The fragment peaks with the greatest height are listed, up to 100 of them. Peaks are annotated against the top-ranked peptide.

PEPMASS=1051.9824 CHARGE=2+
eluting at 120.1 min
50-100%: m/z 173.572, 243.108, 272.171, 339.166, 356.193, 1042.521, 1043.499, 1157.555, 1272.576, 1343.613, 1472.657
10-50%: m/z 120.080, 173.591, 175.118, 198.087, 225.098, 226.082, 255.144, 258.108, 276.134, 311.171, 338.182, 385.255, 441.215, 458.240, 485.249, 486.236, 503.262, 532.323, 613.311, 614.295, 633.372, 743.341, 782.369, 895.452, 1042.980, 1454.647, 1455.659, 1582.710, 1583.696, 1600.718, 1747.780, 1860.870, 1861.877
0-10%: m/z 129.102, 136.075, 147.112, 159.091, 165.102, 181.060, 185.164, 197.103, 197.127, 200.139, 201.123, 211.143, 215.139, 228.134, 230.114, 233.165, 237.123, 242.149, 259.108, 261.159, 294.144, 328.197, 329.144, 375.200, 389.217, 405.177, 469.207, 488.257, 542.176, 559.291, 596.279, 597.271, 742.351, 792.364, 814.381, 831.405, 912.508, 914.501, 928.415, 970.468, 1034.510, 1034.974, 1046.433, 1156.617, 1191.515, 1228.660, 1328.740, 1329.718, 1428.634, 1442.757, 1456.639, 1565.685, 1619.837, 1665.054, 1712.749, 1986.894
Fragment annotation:
120.080,imm(F)
175.118,y1+
200.139,internal NL-CO
211.143,internal LP
225.098,b2-H2O+
226.082,b2-NH3+
228.134,internal NL
230.114,internal QE-CO
233.165,internal LF-CO
243.108,b2+
255.144,y2-NH3+
258.108,internal QE
261.159,internal LF
272.171,y2+
276.134,internal FQ
328.197,a3+
329.144,internal QEA
338.182,b3-H2O+
339.166,b3-NH3+
356.193,b3+
375.200,internal NLF
385.255,y3+
389.217,internal LFQ
405.177,internal FQE
485.249,b4-H2O+
486.236,b4-NH3+
503.262,b4+
532.323,y4+
613.311,b5-H2O+
614.295,b5-NH3+
633.372,y5+
742.351,b6-H2O+
743.341,b6-NH3+
782.369,y6+
814.381,b7-NH3+
831.405,b7+
895.452,y7+
928.415,b8-H2O+
1042.521,y8+
1042.980,prec-H2O++
1157.555,y9+
1272.576,y10+
1343.613,y11+
1454.647,y12-H2O+
1455.659,y12-H2O+ isotope
1472.657,y12+
1582.710,y13-H2O+
1583.696,y13-NH3+
1600.718,y13+
1747.780,y14+
1860.870,y15+
1861.877,y15+ isotope
Rank 1: QNLFQEADDFLC(+45.99)TFLPR (0.99)
PTMs: methylthio (MMTS) blocking on C12
Formula: C94H139N23O28S2
Theoretical neutral mass: 2101.9601 Da
Precursor error: -4.7 ppm
Cleavages seen: 15 of 16
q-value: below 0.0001
Taxon: Mus musculus
Measured neutral mass: 2101.950 Da

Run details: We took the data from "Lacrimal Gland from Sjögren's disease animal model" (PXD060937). The sample was obtained from Mus musculus. Conditions of this sample: material: lacrimal gland; strain: NOR/LtJ (NOD-derived); health: Sjögren's disease model (dry eye); time: 38 weeks of age; extract: urea lysate, S-Trap tryptic digest. Enzyme: trypsin. Spectra were recorded on Orbitrap Fusion ETD using HCD fragmentation.